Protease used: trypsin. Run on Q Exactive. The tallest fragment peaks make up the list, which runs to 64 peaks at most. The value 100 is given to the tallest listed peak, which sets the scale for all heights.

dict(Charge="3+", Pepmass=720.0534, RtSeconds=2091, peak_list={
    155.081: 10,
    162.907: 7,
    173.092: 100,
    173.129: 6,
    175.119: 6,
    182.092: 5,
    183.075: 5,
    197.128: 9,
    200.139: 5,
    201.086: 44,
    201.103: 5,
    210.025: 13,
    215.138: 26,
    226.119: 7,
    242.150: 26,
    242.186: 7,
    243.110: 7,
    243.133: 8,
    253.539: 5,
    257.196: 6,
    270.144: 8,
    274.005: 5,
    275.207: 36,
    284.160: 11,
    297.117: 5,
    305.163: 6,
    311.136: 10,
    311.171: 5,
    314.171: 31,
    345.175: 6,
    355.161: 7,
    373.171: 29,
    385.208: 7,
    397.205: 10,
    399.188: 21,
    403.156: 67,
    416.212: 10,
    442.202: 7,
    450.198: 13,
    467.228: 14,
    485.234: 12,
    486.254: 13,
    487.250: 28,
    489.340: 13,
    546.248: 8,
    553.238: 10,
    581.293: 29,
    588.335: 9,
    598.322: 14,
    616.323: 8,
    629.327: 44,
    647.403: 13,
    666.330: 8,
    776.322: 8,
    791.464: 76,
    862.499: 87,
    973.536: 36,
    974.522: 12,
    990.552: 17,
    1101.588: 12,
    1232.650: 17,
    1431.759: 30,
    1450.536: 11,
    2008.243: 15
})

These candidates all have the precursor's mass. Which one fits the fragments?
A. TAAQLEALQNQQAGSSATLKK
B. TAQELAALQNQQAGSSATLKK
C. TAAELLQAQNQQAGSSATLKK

C, sequence TAAELLQAQNQQAGSSATLKK.

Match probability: 0.99
Peak identities:
ion	m/z
b2-H2O+	155.081
b2+	173.092
internal AE-H2O	183.075
internal TL-H2O	197.128
internal AE	201.086
internal TL	215.138
b3-H2O+	226.119
internal LQ	242.150
internal LK	242.186
internal QN	243.110
internal EL	243.133
y2-H2O+	257.196
y2+	275.207
internal AEL	314.171
a4+	345.175
b4-H2O+	355.161
b4+	373.171
internal AAEL	385.208
internal QAQN	442.202
b5+	486.254
y4+	489.340
y6+	647.403
y8+	791.464
y9+	862.499
y10-NH3+	973.536
y10+	990.552
y11-NH3+	1101.588
y12+	1232.650
y14+	1431.759